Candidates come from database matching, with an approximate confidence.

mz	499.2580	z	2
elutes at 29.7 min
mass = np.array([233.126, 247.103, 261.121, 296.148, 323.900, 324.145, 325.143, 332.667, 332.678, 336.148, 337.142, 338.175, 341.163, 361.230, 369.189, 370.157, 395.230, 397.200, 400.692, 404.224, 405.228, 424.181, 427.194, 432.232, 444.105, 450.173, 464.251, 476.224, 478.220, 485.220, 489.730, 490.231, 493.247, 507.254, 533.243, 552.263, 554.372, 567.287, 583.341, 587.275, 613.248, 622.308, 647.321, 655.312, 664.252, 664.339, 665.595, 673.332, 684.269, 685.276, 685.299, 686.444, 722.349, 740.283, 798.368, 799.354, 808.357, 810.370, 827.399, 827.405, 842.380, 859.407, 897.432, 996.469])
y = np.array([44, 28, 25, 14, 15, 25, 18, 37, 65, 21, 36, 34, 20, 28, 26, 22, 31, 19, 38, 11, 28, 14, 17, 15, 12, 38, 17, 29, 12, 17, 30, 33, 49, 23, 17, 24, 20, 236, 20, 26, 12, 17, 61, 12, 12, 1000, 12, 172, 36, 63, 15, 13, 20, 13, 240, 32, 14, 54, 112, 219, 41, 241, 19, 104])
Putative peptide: GLYPYTQR [0.99]
Formula: C46H68N12O13
Calculated mass: 996.5029 Da
Mass error: -1.4 ppm
Intensity explained: 45%
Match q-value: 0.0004
Source protein: Anaerobic ribonucleoside-triphosphate reductase (Fjoh_4058, A5FCK4)
Organism: Flavobacterium johnsoniae
Precursor neutral mass: 996.501 Da
Order taken from the database: G1-L2, T6-R8
Identified fragments: 664.339 (y5), 567.287 (y4), 827.405 (y6), 332.678 (y5^2), 810.370 (y6-NH3), 233.126 (internal YP-CO), 490.231 (internal PYTQ), 261.121 (internal YP), 404.224 (y3)

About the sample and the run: Organism: Flavobacterium johnsoniae. The digestion used trypsin. MS used: timsTOF Pro.